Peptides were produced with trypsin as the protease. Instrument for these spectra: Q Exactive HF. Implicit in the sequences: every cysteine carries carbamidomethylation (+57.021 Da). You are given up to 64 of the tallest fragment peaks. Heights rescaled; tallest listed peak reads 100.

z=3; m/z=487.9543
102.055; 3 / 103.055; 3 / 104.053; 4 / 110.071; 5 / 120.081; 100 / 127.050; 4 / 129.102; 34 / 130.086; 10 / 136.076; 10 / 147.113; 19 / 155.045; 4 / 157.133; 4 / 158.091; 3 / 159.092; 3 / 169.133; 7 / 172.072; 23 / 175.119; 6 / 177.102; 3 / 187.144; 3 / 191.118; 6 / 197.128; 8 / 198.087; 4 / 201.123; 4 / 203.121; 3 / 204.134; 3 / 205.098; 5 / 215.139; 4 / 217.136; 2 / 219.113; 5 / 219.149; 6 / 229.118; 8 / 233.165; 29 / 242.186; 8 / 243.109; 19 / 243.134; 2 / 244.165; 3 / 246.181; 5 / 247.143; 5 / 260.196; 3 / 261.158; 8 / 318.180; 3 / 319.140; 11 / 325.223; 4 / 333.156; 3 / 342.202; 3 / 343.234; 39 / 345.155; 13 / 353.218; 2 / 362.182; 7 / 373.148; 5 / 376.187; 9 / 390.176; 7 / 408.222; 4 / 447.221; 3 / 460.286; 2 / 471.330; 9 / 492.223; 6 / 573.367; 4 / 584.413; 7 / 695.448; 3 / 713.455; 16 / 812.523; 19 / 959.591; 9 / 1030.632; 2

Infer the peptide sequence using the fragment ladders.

The uncharged mass of the precursor at m/z 487.9543 (3+) is 1460.841 Da.

The y ions, taken from the C-terminus, build up from water plus a proton (19.018):
y1 147.113: +128.095 = K
y2 246.181: +99.068 = V
y3 343.234: +97.053 = P
y4 471.330: +128.096 = K
y5 584.413: +113.083 = L/I
y6 713.455: +129.042 = E
y7 812.523: +99.068 = V
y8 959.591: +147.068 = F
y9 1030.632: +71.041 = A
Remaining mass between the last y ion and MH+: 431.22 = residues left unassigned

b-ion ladder, read starting at the N-terminus, from a single proton (1.007):
b2 261.158: +260.151 = maybe F + L/I; order not shown
b3 318.180: +57.022 = G

Joining the ladders at b 318.180 and y 1030.632: 114.04 = N

These singly charged ions give only part of the sequence: [gap 260.151]GNAFVELKPVK. I and L are not distinguished.

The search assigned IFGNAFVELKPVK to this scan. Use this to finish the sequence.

The gap of 260.151 is IF, calculated 260.152.
The peptide's calculated mass is 1460.839 Da.

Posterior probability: 99%
Interpreted peaks:
imm E	102.055
imm F	120.081
y1-H2O	129.102
y1-NH3	130.086
y1	147.113
int PV-CO	169.133
int GN	172.072
int FG-CO	177.102
int AF-CO	191.118
int PV	197.128
int VE-CO	201.123
int FG	205.098
int EL-CO	215.139
int AF	219.113
int FV-CO	219.149
int VE	229.118
a2	233.165
int LK	242.186
int GNA	243.109
int EL	243.134
y2	246.181
int FV	247.143
b2	261.158
b3	318.180
int FGN	319.140
y3-H2O	325.223
int NAF	333.156
int VEL	342.202
y3	343.234
int FVE	376.187
int FGNA	390.176
int AFVE	447.221
y4	471.330
y5	584.413
y6-H2O	695.448
y6	713.455
y7	812.523
y8	959.591
y9	1030.632